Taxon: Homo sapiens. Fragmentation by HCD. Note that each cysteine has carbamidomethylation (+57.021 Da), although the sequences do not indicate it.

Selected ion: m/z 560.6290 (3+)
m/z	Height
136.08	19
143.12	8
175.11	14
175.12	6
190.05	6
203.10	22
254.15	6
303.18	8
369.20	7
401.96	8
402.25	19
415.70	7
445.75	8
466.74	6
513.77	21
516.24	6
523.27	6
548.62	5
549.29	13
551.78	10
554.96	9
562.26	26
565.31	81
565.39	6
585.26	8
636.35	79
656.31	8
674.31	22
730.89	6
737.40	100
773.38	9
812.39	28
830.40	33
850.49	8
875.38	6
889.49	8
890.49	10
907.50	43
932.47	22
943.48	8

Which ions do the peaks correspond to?
175.12 y1; 303.18 y2; 402.25 y3; 565.31 y4; 636.35 y5; 737.40 y6; 369.20 y6^2; 850.49 y7; 907.50 y8; 203.10 b2; 516.24 b6; 674.31 b8; 773.38 b9; 830.40 b10; 943.48 b11; 889.49 y8-18; 890.49 y8-17; 585.26 b7-18; 656.31 b8-18; 812.39 b10-18; 175.11 a2; 554.96 prec-17^3; 136.08 immonium Y

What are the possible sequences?
1. TTGQGASAVGLTAYVQR: 99%

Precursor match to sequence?
Theory gives m/z 560.6286; the error is then +0.8 ppm.